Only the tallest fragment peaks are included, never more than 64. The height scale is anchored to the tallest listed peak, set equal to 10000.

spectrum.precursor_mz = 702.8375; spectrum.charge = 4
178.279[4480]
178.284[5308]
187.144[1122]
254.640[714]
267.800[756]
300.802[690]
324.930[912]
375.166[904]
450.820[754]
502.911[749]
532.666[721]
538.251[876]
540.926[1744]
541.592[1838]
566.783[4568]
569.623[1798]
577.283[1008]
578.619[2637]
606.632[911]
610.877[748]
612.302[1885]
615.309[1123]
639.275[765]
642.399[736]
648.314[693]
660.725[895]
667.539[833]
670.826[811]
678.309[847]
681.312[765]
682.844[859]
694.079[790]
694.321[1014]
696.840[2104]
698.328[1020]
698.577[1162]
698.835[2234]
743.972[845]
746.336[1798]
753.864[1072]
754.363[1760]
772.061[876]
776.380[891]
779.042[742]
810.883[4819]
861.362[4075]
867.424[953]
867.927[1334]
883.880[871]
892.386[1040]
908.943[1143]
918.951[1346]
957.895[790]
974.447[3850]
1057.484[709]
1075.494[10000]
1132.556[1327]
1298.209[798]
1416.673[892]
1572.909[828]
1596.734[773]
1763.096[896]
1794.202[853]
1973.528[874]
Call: RVM[+15.9949]HTTYLNPYNNITIDGTYYDK (confidence 90%)
Chemical formula: C125H186N32O40S; Precursor error: -0.6 ppm; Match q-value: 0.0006; Species: Bacillus subtilis; Precursor neutral mass: 2807.321 Da
Marked peaks:
178.279[4480] n/a
178.284[5308] n/a
187.144[1122] n/a
254.640[714] n/a
267.800[756] n/a
300.802[690] n/a
324.930[912] n/a
375.166[904] internal-NPY
450.820[754] n/a
502.911[749] b12^3
532.666[721] n/a
538.251[876] y9^2
540.926[1744] b13^3
541.592[1838] n/a
566.783[4568] b9^2
569.623[1798] n/a
577.283[1008] n/a
578.619[2637] b14^3
606.632[911] n/a
610.877[748] n/a
612.302[1885] b15^3
615.309[1123] b10^2
639.275[765] n/a
642.399[736] n/a
648.314[693] n/a
660.725[895] n/a
667.539[833] n/a
670.826[811] n/a
678.309[847] n/a
681.312[765] n/a
682.844[859] n/a
694.079[790] n/a
694.321[1014] n/a
696.840[2104] b11^2
698.328[1020] p-H2O^4
698.577[1162] p-NH3^4
698.835[2234] n/a
743.972[845] n/a
746.336[1798] y6
753.864[1072] b12^2
754.363[1760] b12^2 13C
772.061[876] n/a
776.380[891] n/a
779.042[742] n/a
810.883[4819] b13^2
861.362[4075] y7
867.424[953] b14^2
867.927[1334] b14^2 13C
883.880[871] n/a
892.386[1040] n/a
908.943[1143] b15-H2O^2
918.951[1346] n/a
957.895[790] n/a
974.447[3850] y8
1057.484[709] y9-H2O
1075.494[10000] y9
1132.556[1327] b9
1298.209[798] n/a
1416.673[892] y12
1572.909[828] n/a
1596.734[773] n/a
1763.096[896] n/a
1794.202[853] n/a
1973.528[874] n/a

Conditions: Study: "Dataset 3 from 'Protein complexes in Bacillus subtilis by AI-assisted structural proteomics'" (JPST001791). This one is from Bacillus subtilis subsp. subtilis str. 168. In-cell crosslinking mass spectrometry with the cleavable crosslinker DSSO was used to map protein-protein interactions in Bacillus subtilis. For this dataset the soluble proteome of crosslinked cells was separated by protein size exclusion chromatography into pools, each digested, with crosslinked peptides enriched and fractionated by cation exchange and peptide size exclusion chromatography before LC-MS; results were used to validate AlphaFold-Multimer models. Cells crosslinked in suspension with DSSO, lysed; soluble proteome fractionated by protein SEC into pools; tryptic digestion; crosslinked peptides enriched by SCX and separated by peptide SEC; Orbitrap Fusion Lumos or Q Exactive HF LC-MS/MS. Conditions of this sample: strain: 168; material: cells, soluble proteome; treatment: in-cell crosslinking with DSSO; extract: crosslinked peptides enriched by cation exchange and size exclusion chromatography. The proteins had been digested by trypsin. The mass spectrometer used for acquisition was Orbitrap Fusion Lumos.